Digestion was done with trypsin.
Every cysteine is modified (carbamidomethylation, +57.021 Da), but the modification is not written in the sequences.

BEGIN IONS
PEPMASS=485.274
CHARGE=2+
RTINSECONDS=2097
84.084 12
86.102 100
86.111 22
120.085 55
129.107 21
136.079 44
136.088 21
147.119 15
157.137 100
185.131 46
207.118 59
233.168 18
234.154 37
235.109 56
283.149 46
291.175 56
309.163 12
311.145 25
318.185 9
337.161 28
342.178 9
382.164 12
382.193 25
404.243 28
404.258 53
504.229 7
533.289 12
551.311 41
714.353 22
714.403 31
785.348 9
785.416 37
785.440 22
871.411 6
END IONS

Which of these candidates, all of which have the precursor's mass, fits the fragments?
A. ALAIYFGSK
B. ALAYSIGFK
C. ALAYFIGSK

C (ALAYFIGSK). The number of matched b and y ions is 6 for A, 5 for B and 8 for C.

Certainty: 99%
Peak identities:
84.08 → immonium K-NH3
120.09 → immonium F
129.11 → y1-H2O
136.08 → immonium Y
147.12 → y1
157.14 → a2
185.13 → b2
234.15 → y2
291.18 → y3
318.19 → int. FIG
404.24 → y4
533.29 → y5-H2O
551.31 → y5
714.40 → y6
785.42 → y7